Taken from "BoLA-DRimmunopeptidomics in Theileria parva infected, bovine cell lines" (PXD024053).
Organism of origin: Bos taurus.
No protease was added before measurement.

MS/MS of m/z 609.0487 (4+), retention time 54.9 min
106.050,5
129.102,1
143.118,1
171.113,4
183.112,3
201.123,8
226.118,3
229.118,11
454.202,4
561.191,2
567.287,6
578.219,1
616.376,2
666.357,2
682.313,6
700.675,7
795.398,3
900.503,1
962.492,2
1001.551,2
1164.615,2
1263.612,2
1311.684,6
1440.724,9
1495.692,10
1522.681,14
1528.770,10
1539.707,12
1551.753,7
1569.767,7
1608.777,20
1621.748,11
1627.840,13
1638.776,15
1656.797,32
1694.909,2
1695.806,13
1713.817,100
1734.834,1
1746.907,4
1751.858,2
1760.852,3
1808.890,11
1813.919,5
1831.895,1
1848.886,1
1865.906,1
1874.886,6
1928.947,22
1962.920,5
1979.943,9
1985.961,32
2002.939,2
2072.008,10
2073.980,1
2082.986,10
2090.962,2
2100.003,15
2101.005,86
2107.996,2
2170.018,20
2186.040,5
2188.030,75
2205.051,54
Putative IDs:
#1 LDPQNNLVIFHRGDHVWDGNS, very likely, 90%
Mods: none | Formula: C107H157N33O33 | Monoisotopic mass: 2432.1622 Da | Share of listed intensity explained: 34% | Backbone bonds with an ion: 9 of 20 | Protein match: Peptidyl-glycine alpha-amidating monooxygenase (PAM, P10731) | Position in protein: 519-539 | Species: Bos taurus | Precursor neutral mass: 2432.166 Da | Residues the ladder does not order: L1-D2, I9-V16, W17-N20
Annotation:
106.050,5 [y1]
129.102,1 [none]
143.118,1 [none]
171.113,4 [none]
183.112,3 [none]
201.123,8 [a2]
226.118,3 [none]
229.118,11 [b2]
454.202,4 [internal-PQNN]
561.191,2 [y5-NH3]
567.287,6 [internal-PQNNL]
578.219,1 [y5]
616.376,2 [none]
666.357,2 [internal-PQNNLV]
682.313,6 [b6]
700.675,7 [none]
795.398,3 [b7]
900.503,1 [none]
962.492,2 [none]
1001.551,2 [none]
1164.615,2 [none]
1263.612,2 [none]
1311.684,6 [none]
1440.724,9 [none]
1495.692,10 [none]
1522.681,14 [y13-NH3]
1528.770,10 [none]
1539.707,12 [y13]
1551.753,7 [none]
1569.767,7 [none]
1608.777,20 [none]
1621.748,11 [y14-NH3]
1627.840,13 [none]
1638.776,15 [y14]
1656.797,32 [none]
1694.909,2 [none]
1695.806,13 [none]
1713.817,100 [none]
1734.834,1 [y15-NH3]
1746.907,4 [none]
1751.858,2 [y15]
1760.852,3 [none]
1808.890,11 [none]
1813.919,5 [none]
1831.895,1 [none]
1848.886,1 [y16-NH3]
1865.906,1 [y16]
1874.886,6 [none]
1928.947,22 [none]
1962.920,5 [y17-NH3]
1979.943,9 [y17]
1985.961,32 [none]
2002.939,2 [none]
2072.008,10 [none]
2073.980,1 [none]
2082.986,10 [none]
2090.962,2 [y18-NH3]
2100.003,15 [none]
2101.005,86 [none]
2107.996,2 [y18]
2170.018,20 [none]
2186.040,5 [none]
2188.030,75 [y19-NH3]
2205.051,54 [y19]